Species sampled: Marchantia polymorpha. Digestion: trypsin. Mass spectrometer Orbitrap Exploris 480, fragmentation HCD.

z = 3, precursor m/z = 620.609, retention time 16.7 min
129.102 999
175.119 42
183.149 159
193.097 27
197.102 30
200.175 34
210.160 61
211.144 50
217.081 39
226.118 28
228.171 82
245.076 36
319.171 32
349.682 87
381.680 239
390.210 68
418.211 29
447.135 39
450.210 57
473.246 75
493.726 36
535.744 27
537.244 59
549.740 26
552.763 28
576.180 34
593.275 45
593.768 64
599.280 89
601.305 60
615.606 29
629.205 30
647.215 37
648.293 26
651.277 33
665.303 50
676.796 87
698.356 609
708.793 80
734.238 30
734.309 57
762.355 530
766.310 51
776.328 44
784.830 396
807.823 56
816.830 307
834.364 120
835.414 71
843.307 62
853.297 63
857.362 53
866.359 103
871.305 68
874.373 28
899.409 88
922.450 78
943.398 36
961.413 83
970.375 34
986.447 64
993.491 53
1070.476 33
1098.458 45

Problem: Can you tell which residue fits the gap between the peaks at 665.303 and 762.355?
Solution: Gap: 97.052 | Match: proline (P) | Residue mass: 97.053

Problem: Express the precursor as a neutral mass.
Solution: That works out to 1858.805 Da: (m/z − 1.00728) × 3.

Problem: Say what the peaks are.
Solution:
y1: 175.119
a2: 200.175
b2-H2O: 210.160
b2-NH3: 211.144
internal TD: 217.081
internal PQ: 226.118
b2: 228.171
internal DE: 245.076
y3: 319.171
y7-CH4SO(2+): 349.682
y7(2+): 381.680
y4: 390.210
y8-CH4SO(2+): 418.211
internal TDDD: 447.135
y8(2+): 450.210
y5-CH4SO: 473.246
y9(2+): 493.726
y5: 537.244
b10(2+): 549.740
y11(2+): 593.768
parent-CH4SO(3+): 599.280
y6-CH4SO: 601.305
y12(2+): 651.277
y6: 665.303
y13-CH4SO(2+): 676.796
y7-CH4SO: 698.356
y13(2+): 708.793
y14-CH4SO(2+): 734.309
y7: 762.355
y14(2+): 766.310
y15-CH4SO(2+): 784.830
y15-H2O(2+): 807.823
y15(2+): 816.830
y16-CH4SO(2+): 834.364
y8-CH4SO: 835.414
y16(2+): 866.359
b8: 874.373
y8: 899.409
y9-CH4SO: 922.450
b9-H2O: 943.398
b9: 961.413
y9: 986.447
y10-CH4SO: 993.491
a10: 1070.476
b10: 1098.458

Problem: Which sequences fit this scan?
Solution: KVTDDDEASHPQM[+15.9949]AGSR, probability 0.99

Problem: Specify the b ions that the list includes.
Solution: b2, b8, b9 and b10.

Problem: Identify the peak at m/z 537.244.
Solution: You are looking at y5 at m/z 537.244, which corresponds to the last 5 residues (MAGSR), charge 1+.

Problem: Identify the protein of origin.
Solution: Uncharacterized protein (AXG93_593s1040, A0A176WP54), residues 129 to 145.

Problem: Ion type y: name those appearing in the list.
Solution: y1, y3, y4, y5, y6, y7, y8, y9, y11, y12, y13, y14, y15 and y16.